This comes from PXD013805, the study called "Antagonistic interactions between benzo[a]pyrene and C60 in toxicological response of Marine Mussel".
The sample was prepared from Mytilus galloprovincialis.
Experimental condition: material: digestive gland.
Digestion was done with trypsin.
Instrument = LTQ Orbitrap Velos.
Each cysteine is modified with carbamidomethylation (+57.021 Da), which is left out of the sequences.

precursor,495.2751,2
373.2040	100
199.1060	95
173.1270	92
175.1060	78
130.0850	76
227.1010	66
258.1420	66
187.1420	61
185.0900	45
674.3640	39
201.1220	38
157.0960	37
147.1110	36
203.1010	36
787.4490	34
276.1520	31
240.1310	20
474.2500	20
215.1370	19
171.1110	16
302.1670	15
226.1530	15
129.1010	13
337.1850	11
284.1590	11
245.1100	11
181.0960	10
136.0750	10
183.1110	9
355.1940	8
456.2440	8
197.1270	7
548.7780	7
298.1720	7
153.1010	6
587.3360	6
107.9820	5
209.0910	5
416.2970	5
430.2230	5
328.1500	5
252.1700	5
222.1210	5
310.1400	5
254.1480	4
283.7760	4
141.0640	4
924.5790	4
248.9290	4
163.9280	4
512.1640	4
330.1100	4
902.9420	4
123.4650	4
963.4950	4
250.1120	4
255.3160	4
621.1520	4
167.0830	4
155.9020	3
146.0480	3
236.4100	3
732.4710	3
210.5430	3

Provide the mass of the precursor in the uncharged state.
Computed: 988.536 Da. Method: (m/z − 1.00728) × 2.

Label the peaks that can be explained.
129.10	y1-18
130.09	y1-17
147.11	y1
171.11	internal TP-28
173.13	internal IS-28
175.11	a2
181.10	internal TP-18
183.11	internal IS-18
185.09	b2-18
187.14	internal TI-28
197.13	internal TI-18
199.11	internal TP
201.12	internal IS
203.10	b2
209.09	internal PE-18
215.14	internal TI
227.10	internal PE
258.14	y2-18
276.15	y2
284.16	internal TIS-18
298.17	b3-18
302.17	internal TIS
355.19	y3-18
373.20	y3
456.24	y4-18
474.25	y4
587.34	y5
674.36	y6
787.45	y7

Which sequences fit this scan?
TTISITPEK
Confidence in the match: 99%

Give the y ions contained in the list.
y1, y2, y3, y4, y5, y6 and y7.

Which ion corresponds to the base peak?
The signal at m/z 373.2040 is annotated y3: the last 3 residues (PEK), charge 1+.

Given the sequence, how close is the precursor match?
The mass error is -8.5 ppm, as the calculated m/z is 495.2793.